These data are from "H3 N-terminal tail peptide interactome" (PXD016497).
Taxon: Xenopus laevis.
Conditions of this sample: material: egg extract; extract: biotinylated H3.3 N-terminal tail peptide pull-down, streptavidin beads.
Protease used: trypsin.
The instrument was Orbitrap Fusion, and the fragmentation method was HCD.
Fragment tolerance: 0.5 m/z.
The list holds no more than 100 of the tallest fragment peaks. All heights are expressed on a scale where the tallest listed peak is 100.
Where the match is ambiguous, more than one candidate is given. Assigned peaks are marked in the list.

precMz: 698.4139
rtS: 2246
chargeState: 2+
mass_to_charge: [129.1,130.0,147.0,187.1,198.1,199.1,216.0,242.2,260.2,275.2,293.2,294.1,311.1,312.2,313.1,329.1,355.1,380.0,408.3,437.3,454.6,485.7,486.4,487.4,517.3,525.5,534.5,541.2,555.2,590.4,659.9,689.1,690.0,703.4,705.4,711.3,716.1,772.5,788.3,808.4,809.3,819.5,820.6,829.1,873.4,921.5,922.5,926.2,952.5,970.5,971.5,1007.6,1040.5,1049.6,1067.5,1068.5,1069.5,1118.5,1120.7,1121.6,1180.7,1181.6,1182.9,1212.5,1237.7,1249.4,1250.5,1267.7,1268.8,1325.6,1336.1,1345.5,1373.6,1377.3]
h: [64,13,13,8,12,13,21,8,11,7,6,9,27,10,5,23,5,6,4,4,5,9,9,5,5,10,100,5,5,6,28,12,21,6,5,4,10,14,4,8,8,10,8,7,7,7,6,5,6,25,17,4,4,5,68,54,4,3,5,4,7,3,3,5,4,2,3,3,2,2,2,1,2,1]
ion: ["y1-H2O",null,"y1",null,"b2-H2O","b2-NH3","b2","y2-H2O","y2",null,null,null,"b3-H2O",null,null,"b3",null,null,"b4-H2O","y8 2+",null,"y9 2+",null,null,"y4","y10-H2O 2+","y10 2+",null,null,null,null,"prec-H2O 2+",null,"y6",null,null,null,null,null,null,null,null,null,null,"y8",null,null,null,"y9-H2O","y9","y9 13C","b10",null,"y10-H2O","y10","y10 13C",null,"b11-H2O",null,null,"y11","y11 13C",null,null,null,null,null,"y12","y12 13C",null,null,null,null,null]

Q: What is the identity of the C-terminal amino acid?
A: Lysine, K.

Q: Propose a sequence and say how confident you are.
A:
  QSLPPGLSVKELK (0.99)

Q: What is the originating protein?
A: Large ribosomal subunit protein eL38 (rpl38.L, Q66KV2), residues 58 to 70.

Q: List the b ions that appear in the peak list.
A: b2, b3 and b10.